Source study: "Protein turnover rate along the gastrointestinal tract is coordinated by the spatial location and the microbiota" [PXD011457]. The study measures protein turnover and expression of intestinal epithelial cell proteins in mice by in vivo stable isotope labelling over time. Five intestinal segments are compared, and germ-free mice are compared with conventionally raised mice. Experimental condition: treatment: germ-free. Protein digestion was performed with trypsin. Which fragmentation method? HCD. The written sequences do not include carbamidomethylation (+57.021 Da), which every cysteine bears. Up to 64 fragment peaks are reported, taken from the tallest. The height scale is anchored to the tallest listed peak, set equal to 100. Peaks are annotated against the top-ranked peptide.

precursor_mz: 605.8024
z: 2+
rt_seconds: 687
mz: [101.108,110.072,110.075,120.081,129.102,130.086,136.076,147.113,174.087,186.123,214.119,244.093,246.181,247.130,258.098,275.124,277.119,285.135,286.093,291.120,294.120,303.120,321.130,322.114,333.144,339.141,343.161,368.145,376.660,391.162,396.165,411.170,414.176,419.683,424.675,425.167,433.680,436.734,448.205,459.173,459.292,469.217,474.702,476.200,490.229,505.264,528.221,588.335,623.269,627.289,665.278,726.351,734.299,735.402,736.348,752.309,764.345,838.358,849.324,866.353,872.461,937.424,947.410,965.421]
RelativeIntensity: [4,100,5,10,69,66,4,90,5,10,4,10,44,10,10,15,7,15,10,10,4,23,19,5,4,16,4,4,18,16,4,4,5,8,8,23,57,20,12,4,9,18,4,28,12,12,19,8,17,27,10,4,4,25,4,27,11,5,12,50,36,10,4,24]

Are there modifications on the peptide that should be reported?
Nope.

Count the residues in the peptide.
A total of 10 residues.

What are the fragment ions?
imm. K = 101.11, imm. H = 110.07, imm. F = 120.08, y1-H2O = 129.10, y1-NH3 = 130.09, y1 = 147.11, a2 = 174.09, int(NV-CO) = 186.12, int(NV) = 214.12, int(EN) = 244.09, y2 = 246.18, int(HH-CO) = 247.13, int(HH) = 275.12, int(FE) = 277.12, int(HF) = 285.14, b3-H2O = 321.13, b3-NH3 = 322.11, b3 = 339.14, int(ENV) = 343.16, b6-NH3^2 = 368.15, b6^2 = 376.66, int(FEN) = 391.16, int(HFE-H2O) = 396.17, int(HFE) = 414.18, b7-H2O^2 = 424.68, b7-NH3^2 = 425.17, b7^2 = 433.68, y7^2 = 436.73, a4 = 448.21, b4-NH3 = 459.17, y4 = 459.29, b8-NH3^2 = 474.70, b4 = 476.20, int(FENV) = 490.23, y8^2 = 505.26, int(HFEN) = 528.22, y5 = 588.34, b5 = 623.27, b6-H2O = 734.30, y6 = 735.40, b6 = 752.31, a7 = 838.36, b7-NH3 = 849.32, b7 = 866.35, y7 = 872.46, a8 = 937.42, b8-H2O = 947.41, b8 = 965.42

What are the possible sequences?
NSHHFENVVK
ID confidence: 99%